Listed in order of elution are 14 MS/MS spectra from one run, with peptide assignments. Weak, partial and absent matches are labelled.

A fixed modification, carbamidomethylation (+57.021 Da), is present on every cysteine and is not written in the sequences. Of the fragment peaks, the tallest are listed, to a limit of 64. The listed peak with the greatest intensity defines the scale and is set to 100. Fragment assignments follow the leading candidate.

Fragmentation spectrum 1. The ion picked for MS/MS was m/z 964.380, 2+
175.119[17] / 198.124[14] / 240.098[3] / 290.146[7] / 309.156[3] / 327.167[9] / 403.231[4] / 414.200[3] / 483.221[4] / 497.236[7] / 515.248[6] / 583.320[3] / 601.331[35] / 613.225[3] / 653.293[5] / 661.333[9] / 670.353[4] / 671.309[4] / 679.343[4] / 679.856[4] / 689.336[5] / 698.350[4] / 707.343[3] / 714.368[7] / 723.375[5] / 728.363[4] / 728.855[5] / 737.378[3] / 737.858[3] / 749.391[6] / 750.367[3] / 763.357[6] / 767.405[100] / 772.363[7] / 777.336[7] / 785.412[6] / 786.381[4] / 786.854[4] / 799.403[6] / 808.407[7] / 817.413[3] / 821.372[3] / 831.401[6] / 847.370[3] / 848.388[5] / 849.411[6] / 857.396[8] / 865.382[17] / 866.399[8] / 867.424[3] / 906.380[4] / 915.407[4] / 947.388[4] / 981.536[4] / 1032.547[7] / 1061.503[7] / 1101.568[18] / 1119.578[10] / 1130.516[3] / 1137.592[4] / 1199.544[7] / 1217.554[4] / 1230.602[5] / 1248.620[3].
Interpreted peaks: y1 (175.119), y2 (290.146), y3 (403.231), y5 (601.331), y7 (865.382), y9 (1061.503), b5 (613.225), y5-H2O (583.320), y6-H3PO4 (670.353), y7-H3PO4 (767.405), y7-H2O (847.370), y10-H3PO4 (1130.516), y11-H3PO4 (1217.554), y13-H3PO4^2 (737.858), b5-H3PO4 (515.248)
Peptide call: T[Phospho]SSKESS[Phospho]PVPS[Phospho]PTLDR [unlikely, 25%] or TSS[Phospho]KESS[Phospho]PVPS[Phospho]PTLDR [unlikely, 20%] or TS[Phospho]SKESS[Phospho]PVPS[Phospho]PTLDR [unlikely, 20%] or T[Phospho]SSKES[Phospho]SPVPS[Phospho]PTLDR [unlikely, 10%]

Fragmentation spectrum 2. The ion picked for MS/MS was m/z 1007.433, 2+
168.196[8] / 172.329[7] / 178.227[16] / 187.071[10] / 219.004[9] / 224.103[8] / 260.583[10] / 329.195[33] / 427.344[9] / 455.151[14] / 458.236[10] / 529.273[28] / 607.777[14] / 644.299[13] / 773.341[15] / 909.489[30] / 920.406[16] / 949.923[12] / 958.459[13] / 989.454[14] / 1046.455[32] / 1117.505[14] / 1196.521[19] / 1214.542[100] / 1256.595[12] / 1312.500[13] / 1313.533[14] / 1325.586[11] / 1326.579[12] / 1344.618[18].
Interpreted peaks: y3 (329.195), y8 (644.299), y16 (1214.542), y16^2 (607.777), y25^2 (949.923), b18 (1312.500), y16-H2O (1196.521)
Peptide call: GGGGGGNNGGNGGASGPSGGGGSGGPR at M+1 [possible, 40%] or GGGGGGNNGGN[Deamidated]GGASGPSGGGGSGGPR [unlikely, 10%]

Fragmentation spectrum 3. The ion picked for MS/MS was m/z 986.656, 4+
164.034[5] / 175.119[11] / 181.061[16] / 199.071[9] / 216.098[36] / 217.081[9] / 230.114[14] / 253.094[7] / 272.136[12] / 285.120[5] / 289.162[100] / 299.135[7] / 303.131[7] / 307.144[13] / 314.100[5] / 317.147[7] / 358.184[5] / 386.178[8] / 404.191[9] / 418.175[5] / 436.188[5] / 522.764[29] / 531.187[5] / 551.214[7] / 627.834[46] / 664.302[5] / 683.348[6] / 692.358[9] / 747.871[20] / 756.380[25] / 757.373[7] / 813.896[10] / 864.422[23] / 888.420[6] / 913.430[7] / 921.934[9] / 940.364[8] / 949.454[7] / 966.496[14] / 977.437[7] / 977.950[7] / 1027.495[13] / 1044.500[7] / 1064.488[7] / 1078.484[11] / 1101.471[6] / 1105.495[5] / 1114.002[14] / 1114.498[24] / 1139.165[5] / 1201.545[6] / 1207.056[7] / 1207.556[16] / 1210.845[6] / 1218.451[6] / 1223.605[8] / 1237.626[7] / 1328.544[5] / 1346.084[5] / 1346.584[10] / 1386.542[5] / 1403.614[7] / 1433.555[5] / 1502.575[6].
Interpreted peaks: y1 (175.119), y2 (289.162), y3 (404.191), b2 (216.098), b3 (303.131), b12 (1433.555), y2-NH3 (272.136), y3-H2O (386.178), y6-NH3^2 (358.184), y13-H3PO4^2 (683.348), y18-H3PO4^2 (977.437), y20-H3PO4^2 (1078.484), y21-H3PO4^2 (1114.002), y23-H3PO4^2 (1207.056), y25-H3PO4^2 (1346.084), y25-NH3^2 (1386.542), y26-H3PO4^2 (1403.614), b2-NH3 (199.071), b3-H2O (285.120), b13-H2O (1502.575), int. GAT (230.114), int. HDYD (531.187), y21-H3PO4^2+i (1114.498), y23-H3PO4^2+i (1207.556), y25-H3PO4^2+i (1346.584)
Peptide call: SQSELDDQHDYDSVASDEDTDQEPLPS[Phospho]AGATRN[Deamidated]NR [likely, 65%]

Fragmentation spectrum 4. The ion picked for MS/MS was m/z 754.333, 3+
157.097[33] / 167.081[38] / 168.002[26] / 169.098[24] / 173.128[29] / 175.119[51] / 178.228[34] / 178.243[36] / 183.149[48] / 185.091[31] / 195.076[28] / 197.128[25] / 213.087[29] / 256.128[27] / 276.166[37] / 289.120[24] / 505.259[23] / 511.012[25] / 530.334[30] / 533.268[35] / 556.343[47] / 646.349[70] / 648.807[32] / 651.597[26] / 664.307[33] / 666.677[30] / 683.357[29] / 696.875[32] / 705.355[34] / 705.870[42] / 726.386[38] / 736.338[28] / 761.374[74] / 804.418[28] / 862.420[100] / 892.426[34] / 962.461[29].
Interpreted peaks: y1 (175.119), y2 (276.166), y4 (533.268), y5 (646.349), y6 (761.374), y7 (862.420)
Peptide call: S[Phospho]LHGEFSASDSSLTDIQETR at M+1 [unlikely, 30%] or SLHGEFS[Phospho]ASDSSLTDIQETR at M+1 [unlikely, 20%] or SLHGEFSAS[Phospho]DSSLTDIQETR at M+1 [unlikely, 15%] or SLHGEFSASDS[Phospho]SLTDIQETR at M+1 [unlikely, 15%]

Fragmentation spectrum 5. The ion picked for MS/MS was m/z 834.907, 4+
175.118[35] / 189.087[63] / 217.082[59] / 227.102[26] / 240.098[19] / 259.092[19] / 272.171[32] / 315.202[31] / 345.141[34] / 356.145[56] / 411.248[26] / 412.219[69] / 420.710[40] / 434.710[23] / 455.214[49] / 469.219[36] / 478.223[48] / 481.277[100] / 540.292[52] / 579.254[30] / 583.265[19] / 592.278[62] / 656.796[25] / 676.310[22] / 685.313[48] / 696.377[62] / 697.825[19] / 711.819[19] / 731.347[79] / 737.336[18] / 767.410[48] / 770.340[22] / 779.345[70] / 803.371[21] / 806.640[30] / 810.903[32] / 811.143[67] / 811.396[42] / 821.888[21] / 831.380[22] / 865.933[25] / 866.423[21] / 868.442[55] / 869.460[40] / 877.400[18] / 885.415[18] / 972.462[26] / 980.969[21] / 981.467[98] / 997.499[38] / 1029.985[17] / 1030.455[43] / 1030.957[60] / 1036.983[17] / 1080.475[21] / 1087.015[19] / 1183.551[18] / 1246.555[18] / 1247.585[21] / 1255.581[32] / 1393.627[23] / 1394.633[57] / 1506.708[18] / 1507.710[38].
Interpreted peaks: y1 (175.118), y2 (272.171), y6 (696.377), y7 (767.410), y15^2 (803.371), b16^2 (865.933)
Peptide call: KFSLQERPAGSCLGAQVGPY[Phospho]STGPASHISPR at M+1 [possible, 45%] or KFSLQERPAGSCLGAQVGPYS[Phospho]TGPASHISPR at M+1 [unlikely, 5%]

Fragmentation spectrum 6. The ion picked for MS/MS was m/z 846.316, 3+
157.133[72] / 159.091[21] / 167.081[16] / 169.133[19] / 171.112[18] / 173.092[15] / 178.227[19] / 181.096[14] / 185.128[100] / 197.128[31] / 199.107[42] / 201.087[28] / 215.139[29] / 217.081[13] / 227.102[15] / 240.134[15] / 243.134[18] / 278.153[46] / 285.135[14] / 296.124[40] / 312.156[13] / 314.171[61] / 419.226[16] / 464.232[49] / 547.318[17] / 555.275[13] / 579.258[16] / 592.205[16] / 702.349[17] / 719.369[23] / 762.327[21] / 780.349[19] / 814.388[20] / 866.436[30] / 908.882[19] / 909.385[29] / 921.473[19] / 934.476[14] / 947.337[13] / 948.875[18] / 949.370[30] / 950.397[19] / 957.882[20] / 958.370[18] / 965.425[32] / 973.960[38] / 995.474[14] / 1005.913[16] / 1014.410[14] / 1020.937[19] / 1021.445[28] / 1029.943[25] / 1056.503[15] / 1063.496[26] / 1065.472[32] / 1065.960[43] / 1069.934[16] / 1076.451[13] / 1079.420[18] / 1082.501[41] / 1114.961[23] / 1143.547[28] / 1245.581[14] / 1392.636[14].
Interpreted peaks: y2 (278.153), y3 (464.232), y4 (579.258), y7 (947.337), b2 (185.128), b3 (314.171), b7 (814.388), y6-H3PO4 (762.327), y8-H3PO4 (950.397), a2 (157.133), immonium W (159.091)
Peptide call: IAELEEERS[Phospho]QGS[Phospho]TSNS[Phospho]DWMK [possible, 55%] or IAELEEERS[Phospho]QGS[Phospho]TS[Phospho]NSDWMK [unlikely, 15%]

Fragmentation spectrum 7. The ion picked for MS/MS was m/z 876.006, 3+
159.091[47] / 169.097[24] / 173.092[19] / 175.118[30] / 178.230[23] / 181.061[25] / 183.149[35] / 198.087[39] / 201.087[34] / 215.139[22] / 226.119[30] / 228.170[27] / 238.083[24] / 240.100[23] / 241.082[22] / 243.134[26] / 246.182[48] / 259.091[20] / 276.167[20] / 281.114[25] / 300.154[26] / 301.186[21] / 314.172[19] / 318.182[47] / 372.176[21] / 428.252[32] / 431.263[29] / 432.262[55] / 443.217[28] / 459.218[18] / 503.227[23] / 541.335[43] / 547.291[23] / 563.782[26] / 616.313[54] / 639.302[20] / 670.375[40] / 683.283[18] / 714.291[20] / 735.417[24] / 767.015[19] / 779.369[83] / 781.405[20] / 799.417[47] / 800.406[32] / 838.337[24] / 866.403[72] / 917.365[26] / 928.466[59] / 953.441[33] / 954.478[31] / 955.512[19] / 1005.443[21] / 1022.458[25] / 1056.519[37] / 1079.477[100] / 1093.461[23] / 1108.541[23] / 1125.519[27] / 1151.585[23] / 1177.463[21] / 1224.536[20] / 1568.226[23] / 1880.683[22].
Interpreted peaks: y2 (246.182), y3 (432.262), y4 (547.291), y5 (714.291), b2 (228.170), b4 (428.252), b5 (541.335), b6 (670.375), b7 (799.417), b8 (928.466), b9 (1056.519), y5-H3PO4 (616.313), y6-H3PO4 (779.369), y7-H3PO4 (866.403), y8-H3PO4 (953.441), y10-H3PO4 (1177.463), b7-H2O (781.405), int. VAE (300.154), int. AEL (314.172), int. ELE (372.176), int. AELE (443.217), immonium W (159.091)
Peptide call: KVAELEEEQS[Phospho]QGS[Phospho]SSYS[Phospho]DWVK [probable, 90%]
Molecular formula: C102H159N26O49P3; Residues the ladder does not order: K1-V2, A3-E4, S10-Y16, V20-K21

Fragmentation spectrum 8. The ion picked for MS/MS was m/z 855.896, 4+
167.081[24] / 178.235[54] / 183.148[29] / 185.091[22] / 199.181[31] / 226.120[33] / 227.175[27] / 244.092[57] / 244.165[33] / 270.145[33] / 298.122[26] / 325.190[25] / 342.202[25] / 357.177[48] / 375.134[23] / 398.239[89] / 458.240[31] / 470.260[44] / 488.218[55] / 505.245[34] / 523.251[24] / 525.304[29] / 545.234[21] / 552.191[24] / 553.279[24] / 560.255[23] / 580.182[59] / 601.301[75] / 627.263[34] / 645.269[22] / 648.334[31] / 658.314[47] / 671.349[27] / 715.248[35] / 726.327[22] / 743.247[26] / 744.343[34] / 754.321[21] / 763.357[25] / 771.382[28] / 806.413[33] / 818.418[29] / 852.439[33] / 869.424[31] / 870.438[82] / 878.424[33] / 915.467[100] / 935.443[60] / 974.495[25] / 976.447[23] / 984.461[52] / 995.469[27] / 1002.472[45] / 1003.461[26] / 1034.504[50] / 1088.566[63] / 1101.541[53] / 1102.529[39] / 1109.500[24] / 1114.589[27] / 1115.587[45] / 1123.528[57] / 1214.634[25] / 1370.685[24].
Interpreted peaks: y6 (648.334), y7 (763.357), y9 (935.443), y10 (1034.504), b5 (545.234), b6 (658.314), b9 (915.467), b10 (1002.472), b11 (1101.541), b12 (1214.634), y11-H2O (1115.587), b10-H2O (984.461), b14-H2O (1370.685), a10 (974.495), int. AN[Deamidated]G (244.092)
Peptide call: RGSDELLSGSVLSSPNSNMS[Phospho]GMVVTAN[Deamidated]GNDSKK at M+1 [possible, 60%]

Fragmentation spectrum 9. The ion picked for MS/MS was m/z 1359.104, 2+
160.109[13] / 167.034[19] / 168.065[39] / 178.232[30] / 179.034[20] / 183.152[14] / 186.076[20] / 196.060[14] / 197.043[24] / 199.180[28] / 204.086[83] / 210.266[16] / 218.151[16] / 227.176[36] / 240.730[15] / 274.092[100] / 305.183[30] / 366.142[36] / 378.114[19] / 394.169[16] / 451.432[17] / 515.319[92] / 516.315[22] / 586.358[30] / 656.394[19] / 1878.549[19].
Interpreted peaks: y2 (218.151), y3 (305.183), y5 (515.319), y6 (586.358), b2 (227.176), a2 (199.180)
Peptide call: LILTDNGSAPTFCS[Phospho]DDEDVAPLSAK at M+1 [unlikely, 25%] or LILT[Phospho]DN[Deamidated]GSAPTFCSDDEDVAPLSAK [unlikely, 15%] or LILTDNGSAPT[Phospho]FCSDDEDVAPLSAK at M+1 [unlikely, 10%] or LILTDNGS[Phospho]APTFCSDDEDVAPLSAK at M+1 [unlikely, 5%]

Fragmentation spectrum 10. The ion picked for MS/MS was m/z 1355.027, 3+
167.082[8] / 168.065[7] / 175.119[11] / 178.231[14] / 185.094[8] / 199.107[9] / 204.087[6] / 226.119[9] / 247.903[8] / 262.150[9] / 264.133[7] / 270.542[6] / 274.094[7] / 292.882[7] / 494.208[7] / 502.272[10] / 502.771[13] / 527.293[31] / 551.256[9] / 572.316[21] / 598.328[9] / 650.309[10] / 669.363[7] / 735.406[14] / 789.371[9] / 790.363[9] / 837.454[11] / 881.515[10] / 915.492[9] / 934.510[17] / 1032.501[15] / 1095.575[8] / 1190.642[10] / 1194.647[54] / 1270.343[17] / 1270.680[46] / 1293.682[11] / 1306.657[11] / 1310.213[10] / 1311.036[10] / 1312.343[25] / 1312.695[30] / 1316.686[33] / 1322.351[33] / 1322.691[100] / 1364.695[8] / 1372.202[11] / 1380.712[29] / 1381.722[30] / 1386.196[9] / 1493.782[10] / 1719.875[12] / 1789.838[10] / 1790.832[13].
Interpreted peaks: y1 (175.119), y5 (527.293), y6 (598.328), y7 (669.363), y9 (881.515), y12 (1194.647), y13 (1380.712), y14 (1493.782), y13+i (1381.722)
Peptide call: SS[Phospho]PPRPQPPPPLLGTVSSPSSSPTHLWPSEVIAAPPSAR at M+1 [unlikely, 20%] or S[Phospho]SPPRPQPPPPLLGTVSSPSSSPTHLWPSEVIAAPPSAR at M+1 [unlikely, 20%] or SSPPRPQPPPPLLGTVSS[Phospho]PSSSPTHLWPSEVIAAPPSAR at M+1 [unlikely, 5%] or SSPPRPQPPPPLLGTVSSPSSS[Phospho]PTHLWPSEVIAAPPSAR at M+1 [unlikely, 5%]

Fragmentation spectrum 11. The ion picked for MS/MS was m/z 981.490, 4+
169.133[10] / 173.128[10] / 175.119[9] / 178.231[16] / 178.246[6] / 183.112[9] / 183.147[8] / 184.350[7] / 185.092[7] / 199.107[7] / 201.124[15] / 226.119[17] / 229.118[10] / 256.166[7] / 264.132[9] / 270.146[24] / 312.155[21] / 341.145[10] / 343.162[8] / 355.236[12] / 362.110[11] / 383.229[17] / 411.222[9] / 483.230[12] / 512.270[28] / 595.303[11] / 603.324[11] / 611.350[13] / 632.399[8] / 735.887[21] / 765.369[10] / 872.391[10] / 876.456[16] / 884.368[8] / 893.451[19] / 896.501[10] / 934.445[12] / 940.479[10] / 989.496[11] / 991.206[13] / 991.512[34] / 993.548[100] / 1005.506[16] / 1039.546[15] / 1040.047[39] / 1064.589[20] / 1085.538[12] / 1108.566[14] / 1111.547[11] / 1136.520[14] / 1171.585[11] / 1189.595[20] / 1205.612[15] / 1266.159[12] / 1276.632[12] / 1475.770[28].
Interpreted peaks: y1 (175.119), y8 (896.501), y9 (993.548), y10 (1064.589), y14 (1475.770), y20^2 (1039.546), b2 (201.124), b2-H2O (183.112), b3-H3PO4 (270.146), b4-H3PO4 (383.229), b5-H3PO4 (512.270), b6-H3PO4 (611.350), a2 (173.128), int. PGA (226.119), int. GGEP (341.145), int. EVGG (343.162), int. PPSLAH (603.324), y20^2+i (1040.047)
Peptide call: SLS[Phospho]LEVGGEPVGTSGSGIHPPSLAHPGAWAPGPPPYLPR at M+1 [possible, 40%] or SLSLEVGGEPVGTSGS[Phospho]GIHPPSLAHPGAWAPGPPPYLPR at M+1 [unlikely, 25%] or S[Phospho]LSLEVGGEPVGTSGSGIHPPSLAHPGAWAPGPPPYLPR at M+1 [unlikely, 10%] or SLSLEVGGEPVGTS[Phospho]GSGIHPPSLAHPGAWAPGPPPYLPR at M+1 [unlikely, 10%]

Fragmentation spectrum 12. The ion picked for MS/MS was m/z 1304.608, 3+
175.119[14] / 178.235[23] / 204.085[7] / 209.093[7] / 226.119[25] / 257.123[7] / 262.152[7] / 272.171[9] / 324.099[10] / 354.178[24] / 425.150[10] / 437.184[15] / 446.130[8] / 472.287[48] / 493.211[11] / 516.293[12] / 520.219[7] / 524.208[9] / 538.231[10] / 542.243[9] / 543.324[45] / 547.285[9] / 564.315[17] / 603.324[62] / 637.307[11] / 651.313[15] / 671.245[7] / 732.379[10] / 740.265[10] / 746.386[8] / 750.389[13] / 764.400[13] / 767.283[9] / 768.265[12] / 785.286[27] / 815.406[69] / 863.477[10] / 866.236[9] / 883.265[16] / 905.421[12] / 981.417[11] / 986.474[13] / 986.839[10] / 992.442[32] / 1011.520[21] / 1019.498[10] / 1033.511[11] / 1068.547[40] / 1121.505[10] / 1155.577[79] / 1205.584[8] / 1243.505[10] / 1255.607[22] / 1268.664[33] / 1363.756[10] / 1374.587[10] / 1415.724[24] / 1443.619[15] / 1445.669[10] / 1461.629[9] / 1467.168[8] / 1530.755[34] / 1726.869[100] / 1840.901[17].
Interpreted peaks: y1 (175.119), y2 (262.152), y4 (472.287), y5 (543.324), y5^2 (272.171), y8 (905.421), y9 (992.442), y10 (1121.505), b5 (637.307), b6 (750.389), b7 (863.477), y13-H3PO4 (1374.587), y14-H3PO4 (1461.629), b6-H2O (732.379), int. AGQ (257.123), int. PQQ (354.178), int. TCY (425.150), int. CYL (437.184), int. PQQPL (564.315)
Peptide call: VLTCYLLPQQPLPSLEDAGQQSS[Phospho]PSESCSDAPLSR at M+1 [likely, 70%] or VLTCYLLPQQPLPSLEDAGQQS[Phospho]SPSESCSDAPLSR at M+1 [unlikely, 10%] or VLTCYLLPQQPLPSLEDAGQQSSPS[Phospho]ESCSDAPLSR at M+1 [unlikely, 10%]

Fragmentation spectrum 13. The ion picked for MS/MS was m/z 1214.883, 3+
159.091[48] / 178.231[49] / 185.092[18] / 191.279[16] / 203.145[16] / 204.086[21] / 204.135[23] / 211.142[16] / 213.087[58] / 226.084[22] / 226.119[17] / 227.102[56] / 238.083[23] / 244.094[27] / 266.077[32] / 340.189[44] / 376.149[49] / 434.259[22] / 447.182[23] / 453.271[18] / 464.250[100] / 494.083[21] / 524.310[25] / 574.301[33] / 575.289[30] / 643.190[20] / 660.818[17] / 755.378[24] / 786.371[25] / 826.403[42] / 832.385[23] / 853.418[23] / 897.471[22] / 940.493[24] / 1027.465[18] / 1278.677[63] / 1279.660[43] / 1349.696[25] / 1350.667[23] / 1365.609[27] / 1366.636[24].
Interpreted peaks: y2 (204.135), y4 (464.250), y6 (755.378), y7 (826.403), y11 (1278.677), y12 (1349.696), y14^2 (853.418), y5-NH3 (575.289), int. PEI (340.189), int. PEII (453.271), int. PEIIA (524.310)
Peptide call: EHMMDGVTTRTFCGTPDY[Phospho]IAPEIIAYQPYGK at M+1 [unlikely, 25%] or EHMMDGVTTRTFCGT[Phospho]PDYIAPEIIAYQPYGK at M+1 [unlikely, 25%]

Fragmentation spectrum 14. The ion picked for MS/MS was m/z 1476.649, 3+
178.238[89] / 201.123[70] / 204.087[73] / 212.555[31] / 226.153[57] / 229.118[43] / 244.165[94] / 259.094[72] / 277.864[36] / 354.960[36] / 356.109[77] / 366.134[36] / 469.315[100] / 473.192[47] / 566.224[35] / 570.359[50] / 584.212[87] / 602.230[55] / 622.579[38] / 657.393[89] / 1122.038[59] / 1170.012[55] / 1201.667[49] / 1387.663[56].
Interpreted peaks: y2 (244.165), y4 (469.315), y5 (570.359), y6 (657.393), y21^2 (1170.012), b2 (229.118), b5 (602.230), y2-H2O (226.153), a2 (201.123), int. EE (259.094)
Peptide call: EVEEDLDELYDSLEMYNPSDSGPEMEETES[Phospho]ILSTPKPK at M+2 [unlikely, 25%] or EVEEDLDELYDSLEMYNPSDSGPEMEET[Phospho]ESILSTPKPK at M+2 [unlikely, 10%] or EVEEDLDELYDSLEMYNPSDS[Phospho]GPEMEETESILSTPKPK at M+2 [unlikely, 10%] or EVEEDLDELYDSLEMYNPS[Phospho]DSGPEMEETESILSTPKPK at M+2 [unlikely, 10%]

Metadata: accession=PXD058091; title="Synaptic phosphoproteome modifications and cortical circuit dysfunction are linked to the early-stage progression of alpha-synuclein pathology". Sample source (organism): Mus musculus. Experimental condition: strain: C57; material: sensorimotor cortex homogenate; treatment: alpha-synuclein preformed fibrils; time: 3 months post-injection; extract: phosphopeptide enrichment (PolyMAC). The digesting enzyme was trypsin. Data were collected with HCD fragmentation on Orbitrap Fusion Lumos.